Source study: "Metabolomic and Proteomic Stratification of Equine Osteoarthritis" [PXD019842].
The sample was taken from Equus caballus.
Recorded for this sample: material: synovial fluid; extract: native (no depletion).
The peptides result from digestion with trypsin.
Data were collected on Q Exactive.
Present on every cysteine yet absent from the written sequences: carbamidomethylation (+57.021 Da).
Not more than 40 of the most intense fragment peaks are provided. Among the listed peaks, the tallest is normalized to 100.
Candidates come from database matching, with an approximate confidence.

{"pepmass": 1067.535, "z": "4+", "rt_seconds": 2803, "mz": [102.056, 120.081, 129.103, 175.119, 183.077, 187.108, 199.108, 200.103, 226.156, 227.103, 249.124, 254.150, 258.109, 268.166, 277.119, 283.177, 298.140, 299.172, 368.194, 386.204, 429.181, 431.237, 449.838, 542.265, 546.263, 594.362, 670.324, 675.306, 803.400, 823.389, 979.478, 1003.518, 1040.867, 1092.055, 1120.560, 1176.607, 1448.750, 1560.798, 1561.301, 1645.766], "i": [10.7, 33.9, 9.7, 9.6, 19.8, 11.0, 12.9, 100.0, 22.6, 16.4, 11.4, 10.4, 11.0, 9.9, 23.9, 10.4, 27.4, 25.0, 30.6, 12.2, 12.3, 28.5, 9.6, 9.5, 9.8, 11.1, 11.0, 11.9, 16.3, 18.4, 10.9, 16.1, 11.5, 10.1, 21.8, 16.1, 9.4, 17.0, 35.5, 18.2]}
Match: AQVSVFEEGAEPEAMLQVLGPKPTLPEATEDTVKEDAANR - 90%
Calculated monoisotopic mass: 4266.1002 Da | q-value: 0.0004 | From protein: Gelsolin (GSN, Q28372) | Location: 205-244 | Taxon: Equus caballus | Observed mass: 4266.111 Da | Residues the ladder does not order: A1-Q2, V5-E11, P12-V18, L19-L25, P26-D31, T32-V33, A37-N39
Interpreted peaks:
imm. E: 102.06
imm. F: 120.08
y1: 175.12
b2-NH3: 183.08
internal-VS: 187.11
internal-PT: 199.11
b2: 200.10
internal-PK: 226.16
internal-EP: 227.10
internal-FE-CO: 249.12
internal-EGA: 258.11
internal-LGP: 268.17
internal-FE: 277.12
internal-GPK: 283.18
internal-AEP: 298.14
b3: 299.17
b4-H2O: 368.19
b4: 386.20
internal-PEAM: 429.18
y4: 431.24
internal-PEAML: 542.27
y5: 546.26
internal-PEAMLQ: 670.32
y6: 675.31
y7: 803.40
y15^2+: 823.39
y9: 1003.52
y29^3+: 1040.87
y22^2+: 1176.61
y29^2+: 1560.80
y29^2+ isotope: 1561.30
y15: 1645.77